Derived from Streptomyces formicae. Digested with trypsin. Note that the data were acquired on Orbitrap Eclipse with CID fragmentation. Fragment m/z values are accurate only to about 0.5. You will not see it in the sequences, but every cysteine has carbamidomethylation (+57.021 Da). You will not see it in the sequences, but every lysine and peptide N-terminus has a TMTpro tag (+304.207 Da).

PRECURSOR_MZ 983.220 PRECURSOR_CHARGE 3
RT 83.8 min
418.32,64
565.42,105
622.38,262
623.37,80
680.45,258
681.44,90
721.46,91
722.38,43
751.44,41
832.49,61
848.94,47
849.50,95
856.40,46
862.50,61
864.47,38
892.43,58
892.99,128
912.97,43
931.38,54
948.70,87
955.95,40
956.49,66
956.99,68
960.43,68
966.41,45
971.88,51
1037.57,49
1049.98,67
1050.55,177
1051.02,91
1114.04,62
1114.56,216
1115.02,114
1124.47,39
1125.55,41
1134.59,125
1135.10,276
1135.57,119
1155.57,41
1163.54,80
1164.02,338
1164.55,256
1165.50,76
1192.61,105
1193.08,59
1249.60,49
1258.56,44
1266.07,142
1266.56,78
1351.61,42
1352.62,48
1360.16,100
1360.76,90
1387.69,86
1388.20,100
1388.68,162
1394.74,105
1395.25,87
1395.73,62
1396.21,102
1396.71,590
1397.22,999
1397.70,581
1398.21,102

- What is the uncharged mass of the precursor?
  2946.638 Da, found by subtracting 1.00728 from the m/z and multiplying the difference by 3.

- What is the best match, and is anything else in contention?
  LFDGTQASLNKWEQVGGGK (prob. 0.99)

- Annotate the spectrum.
  b_15^2+ (1164.02), y_16^2+ (1135.10), y_4 (622.38), b_3 (680.45), y_8 (1164.55), b_14^2+ (1114.56), b_13^2+ (1050.55), y_18^2+ (1266.07), b_11^2+ (892.99), y_17^2+ or b_16^2+ (1192.61), y_3 or b_2 (565.42), y_6 (849.50), y_5 (721.46), b_3 isotope (681.44), y_4 isotope (623.37), y_8 isotope (1165.50), b_1 (418.32), y_6-NH3 (832.49), b_7 (1037.57), b_6 (966.41), y_5 isotope (722.38), b_10 (1351.61), b_8 (1124.47)

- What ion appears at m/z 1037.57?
  m/z 1037.57 is labelled b_7, which refers to the first 7 residues (LFDGTQA), charge 1+.

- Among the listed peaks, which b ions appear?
  b1, b3, b6, b7, b8, b10, b11, b13, b14 and b15.